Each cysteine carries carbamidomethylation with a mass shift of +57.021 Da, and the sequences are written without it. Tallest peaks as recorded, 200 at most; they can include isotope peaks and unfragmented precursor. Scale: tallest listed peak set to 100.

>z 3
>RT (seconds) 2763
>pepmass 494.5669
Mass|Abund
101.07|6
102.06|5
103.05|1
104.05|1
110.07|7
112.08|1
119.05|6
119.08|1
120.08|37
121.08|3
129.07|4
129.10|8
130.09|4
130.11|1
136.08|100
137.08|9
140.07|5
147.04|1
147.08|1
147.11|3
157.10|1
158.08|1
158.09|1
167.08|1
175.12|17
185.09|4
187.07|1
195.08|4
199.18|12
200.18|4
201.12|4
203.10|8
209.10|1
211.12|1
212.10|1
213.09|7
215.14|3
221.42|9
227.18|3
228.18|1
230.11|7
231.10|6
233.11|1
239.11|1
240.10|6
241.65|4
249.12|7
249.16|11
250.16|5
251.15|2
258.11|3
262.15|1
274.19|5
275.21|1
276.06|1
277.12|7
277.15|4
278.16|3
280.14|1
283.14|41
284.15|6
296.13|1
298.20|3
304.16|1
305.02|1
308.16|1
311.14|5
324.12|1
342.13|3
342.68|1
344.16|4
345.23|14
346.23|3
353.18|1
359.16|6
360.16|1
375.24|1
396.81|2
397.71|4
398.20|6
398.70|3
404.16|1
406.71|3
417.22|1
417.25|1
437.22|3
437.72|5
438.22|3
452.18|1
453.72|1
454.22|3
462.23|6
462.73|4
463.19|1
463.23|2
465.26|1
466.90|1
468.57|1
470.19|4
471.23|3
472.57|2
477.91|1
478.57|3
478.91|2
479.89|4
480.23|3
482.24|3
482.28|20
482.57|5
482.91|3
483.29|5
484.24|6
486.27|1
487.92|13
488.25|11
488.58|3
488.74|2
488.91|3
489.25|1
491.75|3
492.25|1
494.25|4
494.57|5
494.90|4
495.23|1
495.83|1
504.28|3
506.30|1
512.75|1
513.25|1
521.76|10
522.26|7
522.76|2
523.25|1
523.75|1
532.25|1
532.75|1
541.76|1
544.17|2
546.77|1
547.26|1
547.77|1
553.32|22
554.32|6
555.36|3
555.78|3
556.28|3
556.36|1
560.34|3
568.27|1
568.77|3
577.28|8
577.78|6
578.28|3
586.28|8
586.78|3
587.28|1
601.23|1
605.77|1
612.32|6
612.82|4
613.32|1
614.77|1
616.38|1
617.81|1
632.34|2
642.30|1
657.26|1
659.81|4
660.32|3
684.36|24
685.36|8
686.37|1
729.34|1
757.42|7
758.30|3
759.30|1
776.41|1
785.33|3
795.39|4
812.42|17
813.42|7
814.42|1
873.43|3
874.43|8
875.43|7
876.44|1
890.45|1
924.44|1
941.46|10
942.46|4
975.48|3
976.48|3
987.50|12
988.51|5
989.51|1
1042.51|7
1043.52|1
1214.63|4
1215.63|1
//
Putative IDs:
1. YFETEQMAHAVR (99%)
Chemical formula: C65H96N18O20S
Bond coverage: 11 of 11
Source protein: F-BAR and double SH3 domains protein 2 (FCHSD2, O94868)
Position in protein: 155-166
Protein's organism: Homo sapiens
Neutral mass: 1480.679 Da
Order not fixed by the main ion series: none
Fragment ions:
101.07  imm. Q
102.06  imm. E
104.05  imm. M
110.07  imm. H
120.08  imm. F
121.08  imm. F isotope
136.08  imm. Y
137.08  imm. Y isotope
158.09  y1-17
175.12  y1
203.10  int. ET-28
209.10  int. AH
213.09  int. ET-18
230.11  int. EQ-28
231.10  int. ET
240.10  int. EQ-18
241.65  y4^2
249.12  int. FE-28
258.11  int. EQ
274.19  y2
277.12  int. FE
280.14  int. AHA
283.14  a2
284.15  a2 isotope
311.14  b2
342.68  y6^2
345.23  y3
346.23  y3 isotope
359.16  int. TEQ
360.16  int. TEQ isotope
398.20  y7-17^2
398.70  y7-17^2 isotope
406.71  y7^2
462.23  y8-18^2
462.73  y8-18^2 isotope
463.23  y8-18^2 2nd isotope
465.26  y4-17
471.23  y8^2
482.28  y4
483.29  y4 isotope
494.57  prec^3
494.90  prec^3 isotope
512.75  y9-18^2
513.25  y9-17^2
521.76  y9^2
522.26  y9^2 isotope
522.76  y9^2 2nd isotope
553.32  y5
554.32  y5 isotope
577.28  y10-18^2
577.78  y10-18^2 isotope
578.28  y10-18^2 2nd isotope
586.28  y10^2
586.78  y10^2 isotope
587.28  y10^2 2nd isotope
659.81  y11^2
660.32  y11^2 isotope
684.36  y6
685.36  y6 isotope
686.37  y6 2nd isotope
795.39  y7-17
812.42  y7
813.42  y7 isotope
814.42  y7 2nd isotope
924.44  y8-17
941.46  y8
942.46  y8 isotope
1042.51  y9
1043.52  y9 isotope

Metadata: The specimen is from Homo sapiens. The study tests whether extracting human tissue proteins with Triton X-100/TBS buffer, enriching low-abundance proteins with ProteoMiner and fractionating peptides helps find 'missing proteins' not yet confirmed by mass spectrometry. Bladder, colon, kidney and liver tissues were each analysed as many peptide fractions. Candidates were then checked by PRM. Digestion: trypsin. Fragmentation | HCD.